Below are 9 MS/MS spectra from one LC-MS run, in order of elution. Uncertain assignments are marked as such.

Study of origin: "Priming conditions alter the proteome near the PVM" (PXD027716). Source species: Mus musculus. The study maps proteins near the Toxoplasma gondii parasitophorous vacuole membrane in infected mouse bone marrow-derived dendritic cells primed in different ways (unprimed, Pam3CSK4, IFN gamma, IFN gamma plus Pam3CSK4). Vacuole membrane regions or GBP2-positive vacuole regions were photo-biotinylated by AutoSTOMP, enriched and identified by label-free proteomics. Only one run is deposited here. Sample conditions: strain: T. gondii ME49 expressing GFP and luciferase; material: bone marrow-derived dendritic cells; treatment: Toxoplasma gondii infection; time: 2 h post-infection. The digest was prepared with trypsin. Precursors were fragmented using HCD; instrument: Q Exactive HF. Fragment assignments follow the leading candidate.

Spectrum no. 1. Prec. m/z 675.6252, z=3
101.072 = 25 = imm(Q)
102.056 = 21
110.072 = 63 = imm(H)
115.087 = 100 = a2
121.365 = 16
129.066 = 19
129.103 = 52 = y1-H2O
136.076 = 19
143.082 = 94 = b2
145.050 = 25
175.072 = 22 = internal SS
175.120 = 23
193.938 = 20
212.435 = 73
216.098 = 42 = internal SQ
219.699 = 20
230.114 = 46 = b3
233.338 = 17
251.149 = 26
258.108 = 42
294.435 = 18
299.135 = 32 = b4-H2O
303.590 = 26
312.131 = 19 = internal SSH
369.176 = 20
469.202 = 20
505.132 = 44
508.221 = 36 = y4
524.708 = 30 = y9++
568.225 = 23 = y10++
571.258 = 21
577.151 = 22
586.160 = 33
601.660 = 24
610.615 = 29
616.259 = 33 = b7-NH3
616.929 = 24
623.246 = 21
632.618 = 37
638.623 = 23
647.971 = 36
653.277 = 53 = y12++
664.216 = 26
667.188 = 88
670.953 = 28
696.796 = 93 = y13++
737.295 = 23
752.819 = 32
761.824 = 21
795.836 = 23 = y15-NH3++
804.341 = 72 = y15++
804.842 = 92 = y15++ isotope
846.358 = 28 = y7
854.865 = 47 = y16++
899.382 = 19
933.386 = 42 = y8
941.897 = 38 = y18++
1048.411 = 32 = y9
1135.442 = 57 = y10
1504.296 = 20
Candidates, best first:
1) AASSTSQSGLSN(+0.98)SSHNC(+57.02)SNK, high, 85%
2) AASSTSQSGLSNSSHN(+0.98)C(+57.02)SNK, very low, 15%
The fragments leave the site open.
Formula: C76H125N27O36S
Matched intensity: 55%

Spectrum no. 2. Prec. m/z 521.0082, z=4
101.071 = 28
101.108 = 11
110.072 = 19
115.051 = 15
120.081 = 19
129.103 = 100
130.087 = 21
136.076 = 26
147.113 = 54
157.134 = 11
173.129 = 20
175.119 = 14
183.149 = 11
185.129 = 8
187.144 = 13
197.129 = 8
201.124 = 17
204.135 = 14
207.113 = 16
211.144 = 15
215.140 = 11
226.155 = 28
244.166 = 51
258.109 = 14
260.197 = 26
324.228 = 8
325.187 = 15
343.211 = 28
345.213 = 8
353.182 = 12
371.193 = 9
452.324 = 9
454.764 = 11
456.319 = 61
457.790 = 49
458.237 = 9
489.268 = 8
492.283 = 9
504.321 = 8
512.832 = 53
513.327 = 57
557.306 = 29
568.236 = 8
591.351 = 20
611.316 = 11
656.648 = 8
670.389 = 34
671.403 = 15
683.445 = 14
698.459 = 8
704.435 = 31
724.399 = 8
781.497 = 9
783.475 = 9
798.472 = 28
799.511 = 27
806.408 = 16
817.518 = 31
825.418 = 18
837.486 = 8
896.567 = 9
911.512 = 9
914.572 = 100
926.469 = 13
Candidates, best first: unidentified

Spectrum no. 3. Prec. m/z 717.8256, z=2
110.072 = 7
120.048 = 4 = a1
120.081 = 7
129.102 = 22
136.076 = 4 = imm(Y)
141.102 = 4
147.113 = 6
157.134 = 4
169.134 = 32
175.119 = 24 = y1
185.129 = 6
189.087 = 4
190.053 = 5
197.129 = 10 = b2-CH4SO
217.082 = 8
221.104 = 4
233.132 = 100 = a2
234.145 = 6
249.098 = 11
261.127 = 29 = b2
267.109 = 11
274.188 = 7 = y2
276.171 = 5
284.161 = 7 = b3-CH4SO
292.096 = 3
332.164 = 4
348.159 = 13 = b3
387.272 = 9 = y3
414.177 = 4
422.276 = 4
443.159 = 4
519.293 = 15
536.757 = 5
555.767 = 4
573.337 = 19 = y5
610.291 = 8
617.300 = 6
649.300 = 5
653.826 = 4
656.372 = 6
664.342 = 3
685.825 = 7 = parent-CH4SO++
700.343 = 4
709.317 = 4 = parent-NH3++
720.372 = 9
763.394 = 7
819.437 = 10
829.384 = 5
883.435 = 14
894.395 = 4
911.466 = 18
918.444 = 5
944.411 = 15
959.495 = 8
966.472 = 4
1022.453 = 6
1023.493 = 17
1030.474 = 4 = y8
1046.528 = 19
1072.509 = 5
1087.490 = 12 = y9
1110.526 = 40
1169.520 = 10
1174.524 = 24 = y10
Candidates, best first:
1) M(+15.99)ISGMYM(+31.99)GELVR, low, 45%
2) M(+15.99)ISGM(+31.99)YMGELVR, low, 40%
The fragments leave the site open.

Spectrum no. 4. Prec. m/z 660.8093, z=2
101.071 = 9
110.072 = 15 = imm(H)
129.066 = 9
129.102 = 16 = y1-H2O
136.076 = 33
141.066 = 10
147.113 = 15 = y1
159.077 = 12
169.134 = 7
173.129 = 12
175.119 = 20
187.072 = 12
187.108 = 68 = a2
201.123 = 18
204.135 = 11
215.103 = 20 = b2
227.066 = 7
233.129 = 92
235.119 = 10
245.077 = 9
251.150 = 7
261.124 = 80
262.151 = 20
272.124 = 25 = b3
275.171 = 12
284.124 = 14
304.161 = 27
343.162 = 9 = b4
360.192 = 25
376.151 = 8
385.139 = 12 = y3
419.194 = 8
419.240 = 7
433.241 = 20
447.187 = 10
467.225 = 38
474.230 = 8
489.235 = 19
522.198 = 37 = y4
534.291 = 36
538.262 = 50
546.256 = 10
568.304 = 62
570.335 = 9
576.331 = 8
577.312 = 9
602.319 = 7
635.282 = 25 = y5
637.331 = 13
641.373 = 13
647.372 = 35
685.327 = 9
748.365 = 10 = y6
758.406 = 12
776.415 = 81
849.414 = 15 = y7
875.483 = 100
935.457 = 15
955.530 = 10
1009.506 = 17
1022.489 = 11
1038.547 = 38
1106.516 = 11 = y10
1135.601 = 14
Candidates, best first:
1) DVGAETLLHSC(+47.98)K, high, 90%
Formula: C53H89N15O22S
Matched intensity: 20%

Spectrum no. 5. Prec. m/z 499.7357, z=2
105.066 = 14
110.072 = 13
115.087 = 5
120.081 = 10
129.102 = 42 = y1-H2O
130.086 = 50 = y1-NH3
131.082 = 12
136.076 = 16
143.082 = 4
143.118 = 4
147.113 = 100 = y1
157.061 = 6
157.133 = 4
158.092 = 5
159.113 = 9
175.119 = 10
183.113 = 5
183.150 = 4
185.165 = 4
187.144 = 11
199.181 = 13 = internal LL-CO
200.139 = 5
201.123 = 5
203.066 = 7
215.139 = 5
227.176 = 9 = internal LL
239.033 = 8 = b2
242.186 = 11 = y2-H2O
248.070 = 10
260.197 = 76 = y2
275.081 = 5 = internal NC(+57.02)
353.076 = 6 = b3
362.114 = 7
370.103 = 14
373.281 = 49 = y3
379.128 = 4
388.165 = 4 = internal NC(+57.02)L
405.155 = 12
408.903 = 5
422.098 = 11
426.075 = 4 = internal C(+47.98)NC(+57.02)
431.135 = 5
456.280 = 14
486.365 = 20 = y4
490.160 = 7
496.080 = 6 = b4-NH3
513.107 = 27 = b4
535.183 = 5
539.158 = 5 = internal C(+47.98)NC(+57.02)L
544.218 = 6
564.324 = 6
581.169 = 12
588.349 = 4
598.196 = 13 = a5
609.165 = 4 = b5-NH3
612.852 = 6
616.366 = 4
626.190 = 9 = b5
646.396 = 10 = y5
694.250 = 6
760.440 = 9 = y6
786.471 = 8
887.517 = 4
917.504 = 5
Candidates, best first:
1) SC(+47.98)NC(+57.02)LLLK, high, 90%
Formula: C39H71N11O15S2
Matched intensity: 61%

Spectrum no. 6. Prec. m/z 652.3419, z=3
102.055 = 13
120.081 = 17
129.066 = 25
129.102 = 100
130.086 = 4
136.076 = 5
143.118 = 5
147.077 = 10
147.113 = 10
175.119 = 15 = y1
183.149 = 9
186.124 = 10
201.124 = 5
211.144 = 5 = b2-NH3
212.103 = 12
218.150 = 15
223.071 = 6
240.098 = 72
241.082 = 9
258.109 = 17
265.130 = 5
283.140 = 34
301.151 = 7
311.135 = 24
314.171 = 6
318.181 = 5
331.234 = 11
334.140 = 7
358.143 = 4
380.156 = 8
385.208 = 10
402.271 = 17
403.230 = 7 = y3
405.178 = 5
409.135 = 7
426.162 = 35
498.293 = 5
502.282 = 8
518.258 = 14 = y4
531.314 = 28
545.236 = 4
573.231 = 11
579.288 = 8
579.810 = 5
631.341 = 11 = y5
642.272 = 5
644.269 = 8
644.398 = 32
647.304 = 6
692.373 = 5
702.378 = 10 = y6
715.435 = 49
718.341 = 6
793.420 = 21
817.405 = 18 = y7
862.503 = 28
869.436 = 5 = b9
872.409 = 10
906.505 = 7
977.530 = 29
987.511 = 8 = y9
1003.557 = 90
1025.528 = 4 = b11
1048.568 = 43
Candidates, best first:
1) VKPAGSVN(+0.98)DVGLDALDLDR, moderate, 80%
2) something unlisted, very low, 20%

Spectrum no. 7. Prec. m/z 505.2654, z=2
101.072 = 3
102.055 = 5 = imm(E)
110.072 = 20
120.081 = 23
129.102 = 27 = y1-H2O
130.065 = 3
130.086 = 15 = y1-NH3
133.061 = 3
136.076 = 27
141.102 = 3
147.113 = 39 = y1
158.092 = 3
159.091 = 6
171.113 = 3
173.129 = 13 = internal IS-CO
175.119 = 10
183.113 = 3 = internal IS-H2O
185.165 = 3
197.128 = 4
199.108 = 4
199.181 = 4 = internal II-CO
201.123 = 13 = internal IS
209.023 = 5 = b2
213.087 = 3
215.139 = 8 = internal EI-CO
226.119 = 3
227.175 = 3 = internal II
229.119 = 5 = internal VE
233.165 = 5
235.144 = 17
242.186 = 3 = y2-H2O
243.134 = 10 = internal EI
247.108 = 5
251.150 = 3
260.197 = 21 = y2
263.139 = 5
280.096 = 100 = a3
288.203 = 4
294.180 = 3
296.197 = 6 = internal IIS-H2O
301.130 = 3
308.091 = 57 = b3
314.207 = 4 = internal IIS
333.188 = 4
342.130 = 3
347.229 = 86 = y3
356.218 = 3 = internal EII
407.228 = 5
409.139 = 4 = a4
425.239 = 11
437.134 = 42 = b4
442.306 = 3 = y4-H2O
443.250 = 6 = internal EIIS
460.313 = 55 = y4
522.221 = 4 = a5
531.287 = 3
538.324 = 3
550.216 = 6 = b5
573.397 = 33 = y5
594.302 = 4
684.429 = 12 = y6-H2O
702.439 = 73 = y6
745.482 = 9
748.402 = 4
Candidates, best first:
1) C(+47.98)GVEIISLK, high, 85%
2) something unlisted, very low, 15%
Formula: C42H76N10O16S
Matched intensity: 76%

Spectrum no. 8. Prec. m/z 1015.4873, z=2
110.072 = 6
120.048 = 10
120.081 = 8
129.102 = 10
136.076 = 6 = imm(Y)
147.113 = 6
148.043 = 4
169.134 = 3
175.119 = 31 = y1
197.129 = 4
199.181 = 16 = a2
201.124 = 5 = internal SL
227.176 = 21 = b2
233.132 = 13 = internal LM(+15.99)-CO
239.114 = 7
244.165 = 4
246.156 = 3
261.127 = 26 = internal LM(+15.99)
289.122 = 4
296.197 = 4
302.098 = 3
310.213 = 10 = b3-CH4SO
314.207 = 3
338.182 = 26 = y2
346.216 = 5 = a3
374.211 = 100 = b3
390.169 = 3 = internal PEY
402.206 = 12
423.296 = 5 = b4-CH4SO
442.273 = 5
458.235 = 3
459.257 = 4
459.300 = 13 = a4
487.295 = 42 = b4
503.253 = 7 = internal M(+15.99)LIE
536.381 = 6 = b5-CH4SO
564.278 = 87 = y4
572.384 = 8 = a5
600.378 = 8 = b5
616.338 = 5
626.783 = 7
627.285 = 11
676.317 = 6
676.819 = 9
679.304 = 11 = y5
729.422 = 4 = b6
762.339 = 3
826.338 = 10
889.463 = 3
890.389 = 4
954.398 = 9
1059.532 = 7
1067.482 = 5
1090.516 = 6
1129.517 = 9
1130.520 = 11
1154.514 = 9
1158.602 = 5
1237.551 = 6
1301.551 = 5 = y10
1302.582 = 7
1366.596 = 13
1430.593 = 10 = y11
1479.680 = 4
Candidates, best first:
1) LLM(+15.99)LIEM(+31.99)SLQMDPEYR, low, 55%
2) LLM(+15.99)LIEMSLQM(+31.99)DPEYR, very low, 30%
The fragments leave the site open.

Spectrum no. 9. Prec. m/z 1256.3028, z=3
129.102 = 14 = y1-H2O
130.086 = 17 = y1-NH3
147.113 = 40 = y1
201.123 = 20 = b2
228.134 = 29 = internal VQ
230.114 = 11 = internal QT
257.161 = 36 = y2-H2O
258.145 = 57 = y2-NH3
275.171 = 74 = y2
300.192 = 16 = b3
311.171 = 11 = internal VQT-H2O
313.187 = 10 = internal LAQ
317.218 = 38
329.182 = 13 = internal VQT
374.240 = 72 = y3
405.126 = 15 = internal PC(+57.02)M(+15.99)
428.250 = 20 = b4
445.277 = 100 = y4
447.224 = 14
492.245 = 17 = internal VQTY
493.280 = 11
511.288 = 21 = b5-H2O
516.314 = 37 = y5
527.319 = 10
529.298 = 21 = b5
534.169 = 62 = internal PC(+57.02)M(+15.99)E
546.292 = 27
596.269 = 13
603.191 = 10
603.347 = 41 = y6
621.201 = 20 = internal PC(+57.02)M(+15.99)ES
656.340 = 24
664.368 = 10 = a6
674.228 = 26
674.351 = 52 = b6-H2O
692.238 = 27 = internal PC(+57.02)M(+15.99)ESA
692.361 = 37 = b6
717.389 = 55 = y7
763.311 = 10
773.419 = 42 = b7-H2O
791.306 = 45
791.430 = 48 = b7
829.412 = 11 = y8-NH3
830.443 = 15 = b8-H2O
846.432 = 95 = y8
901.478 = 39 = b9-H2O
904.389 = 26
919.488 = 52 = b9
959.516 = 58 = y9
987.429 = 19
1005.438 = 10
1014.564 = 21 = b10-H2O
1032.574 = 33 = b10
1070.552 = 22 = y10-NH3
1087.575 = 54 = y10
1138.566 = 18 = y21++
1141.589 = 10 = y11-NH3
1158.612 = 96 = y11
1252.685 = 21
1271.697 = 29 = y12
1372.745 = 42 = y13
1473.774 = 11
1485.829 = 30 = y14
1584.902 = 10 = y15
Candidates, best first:
1) SLVQTYVGAISN(+0.98)GSLPC(+57.02)M(+15.99)ESAVLTLAQIENSAAVQK, high, 90%
Formula: C161H268N42O57S2
Matched intensity: 84%